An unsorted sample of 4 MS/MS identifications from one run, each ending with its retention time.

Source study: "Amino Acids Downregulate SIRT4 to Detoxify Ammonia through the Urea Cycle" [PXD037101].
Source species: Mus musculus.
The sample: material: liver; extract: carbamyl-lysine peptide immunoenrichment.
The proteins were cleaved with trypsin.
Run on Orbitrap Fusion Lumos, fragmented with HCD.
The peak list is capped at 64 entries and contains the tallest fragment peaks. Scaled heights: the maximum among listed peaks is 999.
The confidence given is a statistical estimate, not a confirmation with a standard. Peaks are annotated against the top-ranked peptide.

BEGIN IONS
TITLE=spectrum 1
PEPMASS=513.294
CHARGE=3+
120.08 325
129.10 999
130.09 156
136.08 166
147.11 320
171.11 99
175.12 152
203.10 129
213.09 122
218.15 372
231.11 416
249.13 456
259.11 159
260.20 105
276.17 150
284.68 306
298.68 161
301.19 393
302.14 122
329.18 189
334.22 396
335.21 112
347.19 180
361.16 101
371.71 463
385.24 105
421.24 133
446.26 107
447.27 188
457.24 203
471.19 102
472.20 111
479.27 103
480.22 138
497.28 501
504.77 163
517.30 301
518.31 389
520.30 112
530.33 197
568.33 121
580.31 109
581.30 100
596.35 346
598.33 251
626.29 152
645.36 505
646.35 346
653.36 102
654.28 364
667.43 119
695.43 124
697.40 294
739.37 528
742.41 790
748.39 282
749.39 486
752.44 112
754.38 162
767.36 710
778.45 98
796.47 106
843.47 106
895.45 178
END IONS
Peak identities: 147.11 -> y1, 530.33 -> y5, 645.36 -> y6, 742.41 -> y7, 371.71 -> y7^2+, 843.47 -> y8, 497.28 -> b4, 596.35 -> b5, 298.68 -> b5^2+, 695.43 -> b6, 796.47 -> b7, 447.27 -> b8^2+, 504.77 -> b9^2+, 129.10 -> y1-H2O, 130.09 -> y1-NH3, 479.27 -> b4-H2O, 778.45 -> b7-H2O, 667.43 -> a6
ID: RKPDVVTPN[Deamidated]GLNVK (prob. 98%)
tR = 24.9 min

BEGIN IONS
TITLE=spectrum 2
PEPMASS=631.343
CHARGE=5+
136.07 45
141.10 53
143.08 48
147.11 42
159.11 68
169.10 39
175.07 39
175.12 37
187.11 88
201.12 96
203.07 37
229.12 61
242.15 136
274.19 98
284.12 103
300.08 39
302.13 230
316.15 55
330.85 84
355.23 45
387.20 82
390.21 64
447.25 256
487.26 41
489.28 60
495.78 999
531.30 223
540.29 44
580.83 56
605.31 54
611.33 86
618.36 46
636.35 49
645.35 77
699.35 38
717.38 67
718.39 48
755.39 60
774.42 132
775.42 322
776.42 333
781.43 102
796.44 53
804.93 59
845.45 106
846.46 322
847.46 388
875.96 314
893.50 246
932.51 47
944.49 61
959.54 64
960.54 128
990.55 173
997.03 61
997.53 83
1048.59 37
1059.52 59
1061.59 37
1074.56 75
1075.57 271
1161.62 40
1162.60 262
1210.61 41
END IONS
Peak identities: 175.12 -> y1, 274.19 -> y2, 540.29 -> y4, 611.33 -> y5, 796.44 -> y6, 893.50 -> y7, 447.25 -> y7^2+, 990.55 -> y8, 495.78 -> y8^2+, 330.85 -> y8^3+, 1061.59 -> y9, 531.30 -> y9^2+, 580.83 -> y10^2+, 645.35 -> y11^2+, 143.08 -> b2, 242.15 -> b3, 355.23 -> b4, 1048.59 -> b9, 875.96 -> b15^2+, 932.51 -> b16^2+, 997.03 -> b17^2+, 390.21 -> y6-NH3^2+, 487.26 -> y8-NH3^2+, 636.35 -> y11-H2O^2+, 141.10 -> internal AP-CO, 169.10 -> internal AP, 201.12 -> internal DI-CO, 229.12 -> internal DI, 997.53 -> b17^2+ 13C
ID: AAVLWELHKPFTIEDIEVAPPK[Carbamidomethyl]AHEVR (prob. 90%)
tR = 43.9 min

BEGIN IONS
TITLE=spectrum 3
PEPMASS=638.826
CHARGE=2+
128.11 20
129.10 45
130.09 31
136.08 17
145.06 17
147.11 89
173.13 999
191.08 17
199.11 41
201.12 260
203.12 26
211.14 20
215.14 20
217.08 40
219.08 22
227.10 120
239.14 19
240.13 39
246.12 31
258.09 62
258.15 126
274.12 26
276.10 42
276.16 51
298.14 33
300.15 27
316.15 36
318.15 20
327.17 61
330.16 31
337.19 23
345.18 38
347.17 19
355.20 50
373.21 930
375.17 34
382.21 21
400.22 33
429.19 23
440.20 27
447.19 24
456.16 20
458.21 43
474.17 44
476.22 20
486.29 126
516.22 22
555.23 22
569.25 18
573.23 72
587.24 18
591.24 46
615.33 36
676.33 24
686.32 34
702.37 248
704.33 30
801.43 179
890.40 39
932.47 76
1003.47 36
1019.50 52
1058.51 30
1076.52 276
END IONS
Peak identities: 147.11 -> y1, 276.16 -> y2, 373.21 -> y3, 486.29 -> y4, 615.33 -> y5, 702.37 -> y6, 801.43 -> y7, 932.47 -> y8, 1019.50 -> y9, 1076.52 -> y10, 201.12 -> b2, 258.15 -> b3, 345.18 -> b4, 476.22 -> b5, 129.10 -> y1-H2O, 130.09 -> y1-NH3, 355.20 -> y3-H2O, 1058.51 -> y10-H2O, 240.13 -> b3-H2O, 327.17 -> b4-H2O, 458.21 -> b5-H2O, 173.13 -> a2, 145.06 -> internal GS, 191.08 -> internal SM-CO, 199.11 -> internal PE-CO, 211.14 -> internal IP, 217.08 -> internal SE, 219.08 -> internal SM, 227.10 -> internal PE, 258.09 -> internal GSM-H2O, 276.10 -> internal GSM, 298.14 -> internal VSE-H2O, 316.15 -> internal VSE, 318.15 -> internal SMV, 330.16 -> internal SEI, 375.17 -> internal GSMV, 447.19 -> internal MVSE
ID: SLGSMVSEIPEK (prob. 99%)
tR = 37.3 min

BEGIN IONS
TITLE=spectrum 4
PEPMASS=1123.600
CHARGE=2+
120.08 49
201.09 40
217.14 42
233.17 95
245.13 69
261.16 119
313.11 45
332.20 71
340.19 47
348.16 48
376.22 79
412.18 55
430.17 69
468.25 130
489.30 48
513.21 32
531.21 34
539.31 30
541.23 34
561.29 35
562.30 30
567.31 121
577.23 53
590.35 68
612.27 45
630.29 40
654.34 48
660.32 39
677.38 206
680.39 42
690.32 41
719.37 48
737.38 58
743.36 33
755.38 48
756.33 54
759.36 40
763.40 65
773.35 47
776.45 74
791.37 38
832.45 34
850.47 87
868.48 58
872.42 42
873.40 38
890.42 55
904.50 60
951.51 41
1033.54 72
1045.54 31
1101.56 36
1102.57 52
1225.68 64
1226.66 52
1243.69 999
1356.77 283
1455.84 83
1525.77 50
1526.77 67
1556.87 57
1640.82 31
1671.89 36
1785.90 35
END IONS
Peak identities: 376.22 -> y3, 489.30 -> y4, 590.35 -> y5, 677.38 -> y6, 776.45 -> y7, 904.50 -> y8, 1033.54 -> y9, 1243.69 -> y11, 1356.77 -> y12, 1455.84 -> y13, 1556.87 -> y14, 1671.89 -> y15, 261.16 -> b2, 332.20 -> b3, 690.32 -> b6, 791.37 -> b7, 890.42 -> b8, 1225.68 -> y11-H2O, 1226.66 -> y11-NH3, 773.35 -> b7-H2O, 872.42 -> b8-H2O, 873.40 -> b8-NH3, 233.17 -> a2, 201.09 -> internal AE, 340.19 -> internal PLE, 348.16 -> internal FAE, 468.25 -> internal PLEQ, 567.31 -> internal PLEQV, 654.34 -> internal PLEQVS, 120.08 -> imm F
ID: IFAENDTVIPLEQVSTLTQK (prob. 99%)
tR = 52.1 min